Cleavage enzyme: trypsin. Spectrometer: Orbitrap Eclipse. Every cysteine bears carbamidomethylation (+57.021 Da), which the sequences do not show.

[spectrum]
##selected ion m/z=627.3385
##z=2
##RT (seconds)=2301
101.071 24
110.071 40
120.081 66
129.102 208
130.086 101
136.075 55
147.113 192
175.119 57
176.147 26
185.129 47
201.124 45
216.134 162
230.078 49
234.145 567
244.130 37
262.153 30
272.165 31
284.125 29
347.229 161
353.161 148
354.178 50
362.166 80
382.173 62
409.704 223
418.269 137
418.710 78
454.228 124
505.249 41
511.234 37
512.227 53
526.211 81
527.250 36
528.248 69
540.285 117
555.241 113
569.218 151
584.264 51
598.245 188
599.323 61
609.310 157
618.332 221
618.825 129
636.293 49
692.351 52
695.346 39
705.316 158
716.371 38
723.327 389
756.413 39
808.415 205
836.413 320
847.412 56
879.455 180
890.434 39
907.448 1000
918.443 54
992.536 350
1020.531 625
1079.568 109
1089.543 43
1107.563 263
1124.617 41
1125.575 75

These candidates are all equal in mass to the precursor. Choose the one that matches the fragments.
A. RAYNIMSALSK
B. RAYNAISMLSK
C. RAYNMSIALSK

The answer is C.

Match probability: 99%
Peak labels: 147.113: y1+; 234.145: y2+; 347.229: y3+; 418.269: y4+; 505.249: b4+; 636.293: b5+; 723.327: b6+; 362.166: b6++; 836.413: b7+; 418.710: b7++; 907.448: b8+; 454.228: b8++; 1020.531: b9+; 1107.563: b10+; 129.102: y1-H2O+; 130.086: y1-NH3+; 216.134: y2-H2O+; 1079.568: y10-H2O+; 540.285: y10-H2O++; 705.316: b6-H2O+; 353.161: b6-H2O++; 409.704: b7-H2O++; 808.415: a7+; 879.455: a8+; 992.536: a9+; 618.332: precursor-H2O++; 618.825: precursor-NH3++; 185.129: int IA; 201.124: int SI; 136.075: Y immonium